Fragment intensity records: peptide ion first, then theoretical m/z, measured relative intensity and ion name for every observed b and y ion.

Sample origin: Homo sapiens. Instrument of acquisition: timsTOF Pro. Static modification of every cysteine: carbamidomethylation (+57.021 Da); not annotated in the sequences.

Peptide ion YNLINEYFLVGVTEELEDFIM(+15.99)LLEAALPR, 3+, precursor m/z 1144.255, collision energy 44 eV
272.172	62 (y2)
385.256	61 (y3)
391.198	71 (b3)
456.293	95 (y4)
504.282	95 (b4)
515.292	90 (y9^2)
527.330	95 (y5)
571.834	42 (y10^2)
656.373	44 (y6)
747.367	100 (b6)
769.457	50 (y7)
882.541	68 (y8)
888.466	69 (y15^2)
910.430	58 (b7)
952.987	56 (y16^2)
1029.576	59 (y9)
1142.660	58 (y10)
1170.583	54 (b9)
1269.651	47 (b10)
1326.673	28 (b11)
1342.698	38 (y23^2)